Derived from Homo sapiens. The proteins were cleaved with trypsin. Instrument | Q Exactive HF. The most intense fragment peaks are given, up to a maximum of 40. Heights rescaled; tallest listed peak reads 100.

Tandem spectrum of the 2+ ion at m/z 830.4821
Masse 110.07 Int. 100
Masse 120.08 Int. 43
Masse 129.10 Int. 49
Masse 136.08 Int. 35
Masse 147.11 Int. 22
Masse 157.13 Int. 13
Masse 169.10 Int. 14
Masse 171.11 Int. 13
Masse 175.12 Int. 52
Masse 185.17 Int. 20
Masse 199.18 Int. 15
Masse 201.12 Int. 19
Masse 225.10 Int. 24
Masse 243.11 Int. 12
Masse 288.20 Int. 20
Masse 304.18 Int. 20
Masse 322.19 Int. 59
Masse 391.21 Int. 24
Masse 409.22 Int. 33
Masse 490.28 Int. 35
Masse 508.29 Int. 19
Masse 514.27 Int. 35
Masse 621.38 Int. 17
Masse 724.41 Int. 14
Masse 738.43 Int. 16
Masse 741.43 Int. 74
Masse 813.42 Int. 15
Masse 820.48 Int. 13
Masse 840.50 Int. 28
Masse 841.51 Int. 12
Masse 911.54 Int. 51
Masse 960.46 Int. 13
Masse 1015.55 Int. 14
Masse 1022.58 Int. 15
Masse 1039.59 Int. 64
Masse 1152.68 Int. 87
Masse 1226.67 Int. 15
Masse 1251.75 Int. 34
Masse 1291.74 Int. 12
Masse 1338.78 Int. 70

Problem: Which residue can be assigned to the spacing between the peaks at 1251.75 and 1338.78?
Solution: The gap comes to 87.03. The residue that fits is serine (S), residue mass 87.03.

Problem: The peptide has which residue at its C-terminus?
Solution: Arginine, i.e. R.

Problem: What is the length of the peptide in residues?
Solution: 15 residues in total.

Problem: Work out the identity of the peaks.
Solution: [(175.12, "y1"), (288.20, "y2"), (741.43, "y6"), (840.50, "y7"), (911.54, "y8"), (1039.59, "y9"), (1152.68, "y10"), (1251.75, "y11"), (1338.78, "y12"), (738.43, "y13^2+"), (322.19, "b3"), (409.22, "b4"), (508.29, "b5"), (621.38, "b6"), (820.48, "b8"), (724.41, "y6-NH3"), (304.18, "b3-H2O"), (391.21, "b4-H2O"), (490.28, "b5-H2O"), (157.13, "a2"), (171.11, "int AV"), (225.10, "int HS"), (110.07, "imm H")]

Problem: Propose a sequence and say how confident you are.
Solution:
1. ALHSVLQAVPLNELR (very strong, 99%)

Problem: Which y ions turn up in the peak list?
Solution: y1, y2, y6, y7, y8, y9, y10, y11, y12 and y13.

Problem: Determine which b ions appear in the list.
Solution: b3, b4, b5, b6 and b8.